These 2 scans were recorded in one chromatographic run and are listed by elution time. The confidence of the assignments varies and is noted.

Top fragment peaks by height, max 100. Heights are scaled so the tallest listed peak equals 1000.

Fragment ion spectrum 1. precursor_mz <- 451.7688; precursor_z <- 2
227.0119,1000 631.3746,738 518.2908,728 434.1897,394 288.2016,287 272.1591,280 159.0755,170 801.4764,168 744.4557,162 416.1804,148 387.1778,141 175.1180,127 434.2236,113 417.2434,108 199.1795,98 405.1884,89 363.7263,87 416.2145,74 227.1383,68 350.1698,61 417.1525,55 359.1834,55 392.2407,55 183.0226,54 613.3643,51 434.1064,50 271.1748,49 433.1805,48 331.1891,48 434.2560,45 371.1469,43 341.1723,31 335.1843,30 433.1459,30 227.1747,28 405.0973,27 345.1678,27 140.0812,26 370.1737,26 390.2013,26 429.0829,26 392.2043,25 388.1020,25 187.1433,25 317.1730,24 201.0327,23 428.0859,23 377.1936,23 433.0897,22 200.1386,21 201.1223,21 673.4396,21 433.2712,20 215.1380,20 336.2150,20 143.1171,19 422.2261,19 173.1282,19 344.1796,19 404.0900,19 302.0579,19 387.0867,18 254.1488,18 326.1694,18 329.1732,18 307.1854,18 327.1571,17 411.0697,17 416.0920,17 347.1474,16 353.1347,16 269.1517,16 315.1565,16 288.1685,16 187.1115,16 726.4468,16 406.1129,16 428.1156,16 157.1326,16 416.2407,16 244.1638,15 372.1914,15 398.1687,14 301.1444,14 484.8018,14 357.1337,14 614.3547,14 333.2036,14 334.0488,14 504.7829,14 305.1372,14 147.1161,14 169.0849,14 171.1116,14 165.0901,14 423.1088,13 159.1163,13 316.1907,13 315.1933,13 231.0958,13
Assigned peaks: 143.1171 internal GL-28; 159.0755 b(2); 171.1116 internal GL; 175.1180 y(1); 187.1433 internal LT-28; 199.1795 internal LL-28; 215.1380 internal LT; 227.1747 internal LL; 231.0958 internal TE; 244.1638 a(3); 254.1488 b(3)-18; 271.1748 y(2)-17; 272.1591 b(3); 288.2016 y(2); 307.1854 y(5)-18^2+; 316.1907 y(5)^2+; 326.1694 internal LTE-18; 344.1796 internal LTE; 363.7263 y(6)-18^2+; 392.2407 y(7)-18^2+; 417.2434 y(3); 518.2908 y(4); 613.3643 y(5)-18; 631.3746 y(5); 726.4468 y(6)-18; 744.4557 y(6); 801.4764 y(7)
Putative peptide: TGLLTELR
Certainty: 50%
Next best: TGILTEIR 50%
Precursor neutral mass: 901.523 Da

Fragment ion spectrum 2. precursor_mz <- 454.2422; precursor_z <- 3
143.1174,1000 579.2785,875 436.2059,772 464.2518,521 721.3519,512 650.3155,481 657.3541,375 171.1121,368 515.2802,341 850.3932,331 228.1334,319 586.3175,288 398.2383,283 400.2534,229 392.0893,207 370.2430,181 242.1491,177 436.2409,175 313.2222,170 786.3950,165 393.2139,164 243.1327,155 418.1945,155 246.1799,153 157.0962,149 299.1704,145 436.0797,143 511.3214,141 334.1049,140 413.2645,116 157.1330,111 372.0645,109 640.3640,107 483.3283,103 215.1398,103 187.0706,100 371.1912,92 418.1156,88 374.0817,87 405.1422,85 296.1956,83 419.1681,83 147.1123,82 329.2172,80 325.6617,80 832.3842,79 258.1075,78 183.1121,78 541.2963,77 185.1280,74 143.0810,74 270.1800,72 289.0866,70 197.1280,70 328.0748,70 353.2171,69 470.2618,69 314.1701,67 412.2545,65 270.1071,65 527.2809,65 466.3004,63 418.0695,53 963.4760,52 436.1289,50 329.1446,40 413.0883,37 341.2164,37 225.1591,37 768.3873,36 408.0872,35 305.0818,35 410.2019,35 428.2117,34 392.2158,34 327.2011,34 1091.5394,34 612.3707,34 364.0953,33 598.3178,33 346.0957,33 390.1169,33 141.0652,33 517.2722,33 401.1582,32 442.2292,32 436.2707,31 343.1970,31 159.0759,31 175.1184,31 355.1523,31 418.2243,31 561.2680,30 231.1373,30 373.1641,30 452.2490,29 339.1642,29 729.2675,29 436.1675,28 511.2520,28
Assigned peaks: 143.1174 a(2); 147.1123 y(1); 171.1121 b(2); 299.1704 b(3); 341.2164 internal QVI; 370.2430 a(4); 398.2383 b(4); 405.1422 internal M[+15.9949]QE; 412.2545 internal AQVI; 470.2618 internal QVIE; 483.3283 a(5); 511.3214 b(5); 612.3707 a(6); 640.3640 b(6); 657.3541 y(6)-64; 721.3519 y(6); 786.3950 y(7)-64; 832.3842 y(7)-18; 850.3932 y(7); 963.4760 y(8)
Putative peptide: VAQVIELM[+15.9949]QEGK
Certainty: 60%
Precursor neutral mass: 1359.705 Da

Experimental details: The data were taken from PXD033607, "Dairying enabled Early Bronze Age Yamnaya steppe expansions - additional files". Experimental condition: organism: Homo sapiens; material: dental calculus. Digested with trypsin. MS instrument: Q Exactive HF | fragmentation: HCD.